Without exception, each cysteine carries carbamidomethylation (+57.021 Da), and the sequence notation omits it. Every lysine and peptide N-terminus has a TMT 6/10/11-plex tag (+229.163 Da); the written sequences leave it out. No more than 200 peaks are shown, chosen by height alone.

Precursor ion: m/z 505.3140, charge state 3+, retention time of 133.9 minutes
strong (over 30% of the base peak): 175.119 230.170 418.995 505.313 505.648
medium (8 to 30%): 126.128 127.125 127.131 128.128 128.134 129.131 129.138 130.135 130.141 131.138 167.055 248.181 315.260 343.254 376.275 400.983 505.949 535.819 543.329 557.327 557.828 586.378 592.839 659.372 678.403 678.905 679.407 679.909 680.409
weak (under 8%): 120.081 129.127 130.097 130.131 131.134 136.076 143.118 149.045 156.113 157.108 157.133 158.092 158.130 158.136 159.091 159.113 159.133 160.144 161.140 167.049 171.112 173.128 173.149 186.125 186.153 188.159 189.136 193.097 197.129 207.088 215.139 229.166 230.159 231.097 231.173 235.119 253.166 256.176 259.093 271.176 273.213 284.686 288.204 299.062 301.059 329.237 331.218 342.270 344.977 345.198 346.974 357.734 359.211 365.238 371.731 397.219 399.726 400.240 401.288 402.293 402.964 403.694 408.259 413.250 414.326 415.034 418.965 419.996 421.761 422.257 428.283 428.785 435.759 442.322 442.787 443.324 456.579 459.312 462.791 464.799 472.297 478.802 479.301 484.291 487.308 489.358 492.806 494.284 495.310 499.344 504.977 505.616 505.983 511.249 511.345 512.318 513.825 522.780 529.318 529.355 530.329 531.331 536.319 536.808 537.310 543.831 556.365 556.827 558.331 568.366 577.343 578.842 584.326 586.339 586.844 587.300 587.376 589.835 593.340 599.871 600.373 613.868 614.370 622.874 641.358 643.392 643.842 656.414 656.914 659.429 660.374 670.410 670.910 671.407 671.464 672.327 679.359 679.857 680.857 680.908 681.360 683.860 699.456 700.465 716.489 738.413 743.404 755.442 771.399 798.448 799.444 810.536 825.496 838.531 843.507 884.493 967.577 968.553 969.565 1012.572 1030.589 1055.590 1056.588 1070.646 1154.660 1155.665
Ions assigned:
| m/z | ion |
|---|---|
| 175.119 | y1 |
| 288.204 | y2 |
| 401.288 | y3 |
| 530.329 | y4 |
| 659.372 | y5 |
| 536.808 | y9 2+ |
| 586.339 | y10 2+ |
| 343.254 | b1 |
| 442.322 | b2 |
| 529.355 | b3 |
| 586.378 | b4 |
| 699.456 | b5 |
| 428.283 | b6 2+ |
| 492.806 | b7 2+ |
| 557.327 | b8 2+ |
| 613.868 | b9 2+ |
| 670.410 | b10 2+ |
| 157.108 | y1-H2O |
| 158.092 | y1-NH3 |
| 271.176 | y2-NH3 |
| 512.318 | y4-H2O |
| 641.358 | y5-H2O |
| 798.448 | y6-NH3 |
| 399.726 | y6-NH3 2+ |
| 968.553 | y8-NH3 |
| 1055.590 | y9-NH3 |
| 1154.660 | y10-NH3 |
| 577.343 | y10-H2O 2+ |
| 511.345 | b3-H2O |
| 568.366 | b4-H2O |
| 838.531 | b6-NH3 |
| 967.577 | b7-NH3 |
| 484.291 | b7-NH3 2+ |
| 315.260 | a1 |
| 414.326 | a2 |
| 671.464 | a5 |
| 505.313 | precursor 3+ |
| 230.170 | tag ion |
| 126.128 | reporter ion |
| 127.125 | reporter ion |
| 127.131 | reporter ion |
| 128.128 | reporter ion |
| 128.134 | reporter ion |
| 129.127 | reporter ion |
| 129.131 | reporter ion |
| 129.138 | reporter ion |
| 130.131 | reporter ion |
| 130.135 | reporter ion |
| 130.141 | reporter ion |
| 131.134 | reporter ion |
| 131.138 | reporter ion |
| 231.173 | tag ion 13C |
| 402.293 | y3 13C |
| 428.785 | b6 2+ 13C |
| 443.324 | b2 13C |
| 505.648 | precursor 3+ 13C |
| 505.983 | precursor 3+ 13C2 |
| 531.331 | y4 13C |
| 557.828 | b8 2+ 13C |
| 558.331 | b8 2+ 13C2 |
| 586.844 | y10 2+ 13C |
| 587.376 | b4 13C |
| 614.370 | b9 2+ 13C |
| 660.374 | y5 13C |
| 700.465 | b5 13C |
| 799.444 | y6-NH3 13C |
| 1056.588 | y9-NH3 13C |
| 1155.665 | y10-NH3 13C |
Best hit: IVSGLREEILR
Estimated probability: 99%
Modifications: only the fixed ones
Mass error: +0.7 ppm
Share of listed intensity explained: 54%
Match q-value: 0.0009

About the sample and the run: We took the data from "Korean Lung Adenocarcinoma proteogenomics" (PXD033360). Species sampled: Homo sapiens. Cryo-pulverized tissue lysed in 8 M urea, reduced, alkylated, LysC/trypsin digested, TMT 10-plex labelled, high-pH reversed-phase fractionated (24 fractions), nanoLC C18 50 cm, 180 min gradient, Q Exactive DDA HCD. Proteins were cut into peptides with trypsin. Note that the data were acquired on Q Exactive with HCD fragmentation.